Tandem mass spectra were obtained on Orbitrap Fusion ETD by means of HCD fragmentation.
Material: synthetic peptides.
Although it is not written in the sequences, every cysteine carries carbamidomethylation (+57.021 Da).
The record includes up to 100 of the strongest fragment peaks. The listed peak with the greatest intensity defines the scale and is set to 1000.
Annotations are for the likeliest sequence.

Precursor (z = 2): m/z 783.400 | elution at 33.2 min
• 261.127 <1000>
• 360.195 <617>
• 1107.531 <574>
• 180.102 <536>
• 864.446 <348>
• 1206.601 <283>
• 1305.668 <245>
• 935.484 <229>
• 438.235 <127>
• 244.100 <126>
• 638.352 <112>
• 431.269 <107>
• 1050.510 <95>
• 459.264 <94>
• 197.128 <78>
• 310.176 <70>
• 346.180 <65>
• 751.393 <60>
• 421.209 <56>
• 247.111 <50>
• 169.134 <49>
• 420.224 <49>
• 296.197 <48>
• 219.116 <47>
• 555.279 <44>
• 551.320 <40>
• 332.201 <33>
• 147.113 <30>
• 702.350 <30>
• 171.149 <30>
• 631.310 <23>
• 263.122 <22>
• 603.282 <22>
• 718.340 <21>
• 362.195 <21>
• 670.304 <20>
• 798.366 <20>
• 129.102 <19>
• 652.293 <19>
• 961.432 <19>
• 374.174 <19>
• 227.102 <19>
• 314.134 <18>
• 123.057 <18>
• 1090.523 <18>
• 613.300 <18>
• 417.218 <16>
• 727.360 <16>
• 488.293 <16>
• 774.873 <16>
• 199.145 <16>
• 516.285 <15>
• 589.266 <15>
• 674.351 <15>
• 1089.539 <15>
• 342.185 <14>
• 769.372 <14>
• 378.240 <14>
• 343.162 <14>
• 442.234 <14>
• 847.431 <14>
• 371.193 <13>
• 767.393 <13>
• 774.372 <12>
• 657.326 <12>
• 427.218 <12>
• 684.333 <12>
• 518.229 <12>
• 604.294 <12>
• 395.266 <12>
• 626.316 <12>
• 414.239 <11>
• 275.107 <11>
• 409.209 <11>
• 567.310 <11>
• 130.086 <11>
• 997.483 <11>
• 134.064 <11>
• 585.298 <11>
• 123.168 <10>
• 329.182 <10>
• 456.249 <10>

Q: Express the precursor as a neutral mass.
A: Neutral mass = 2 × (m/z − 1.00728) = 1564.785 Da.

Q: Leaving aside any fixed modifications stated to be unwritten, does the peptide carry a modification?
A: Yes, oxidation on M2.

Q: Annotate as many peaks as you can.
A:
m/z 147.113: y1 +K
m/z 310.176: y2 +Y
m/z 438.235: y3 +Q
m/z 551.320: y4 +I
m/z 638.352: y5 +S
m/z 767.393: y6 +E
m/z 864.446: y7 +P
m/z 935.484: y8 +A
m/z 1050.510: y9 +D
m/z 1107.531: y10 +G
m/z 1206.601: y11 +V
m/z 1305.668: y12 +V
m/z 261.127: b2 +LM[Oxidation]
m/z 360.195: b3 +V
m/z 459.264: b4 +V
m/z 516.285: b5 +G
m/z 631.310: b6 +D
m/z 702.350: b7 +A
m/z 129.102: y1-H2O
m/z 130.086: y1-NH3
m/z 420.224: y3-H2O
m/z 421.209: y3-NH3
m/z 718.340: y13-NH3++
m/z 197.128: b2-CH4SO
m/z 296.197: b3-CH4SO
m/z 342.185: b3-H2O
m/z 395.266: b4-CH4SO
m/z 567.310: b6-CH4SO
m/z 613.300: b6-H2O
m/z 684.333: b7-H2O
m/z 332.201: a3
m/z 431.269: a4
m/z 488.293: a5
m/z 674.351: a7
m/z 751.393: precursor-CH4SO++
m/z 171.149: internal-VV-CO
m/z 199.145: internal-VV
m/z 219.116: internal-M[Oxidation]V-CO
m/z 227.102: internal-PE
m/z 247.111: internal-M[Oxidation]V
m/z 314.134: internal-PES
m/z 329.182: internal-SIQ
m/z 343.162: internal-VGDA
m/z 346.180: internal-M[Oxidation]VV
m/z 371.193: internal-VVGD
m/z 427.218: internal-PESI
m/z 555.279: internal-PESIQ

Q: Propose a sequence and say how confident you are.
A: LM[Oxidation]VVGDAPESIQYK
How sure: 99%
Other candidates: none

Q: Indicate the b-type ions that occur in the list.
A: b2, b3, b4, b5, b6 and b7.

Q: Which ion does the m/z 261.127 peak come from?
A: The peak at m/z 261.127 belongs to b2, i.e. the first 2 residues (LM), charge 1+.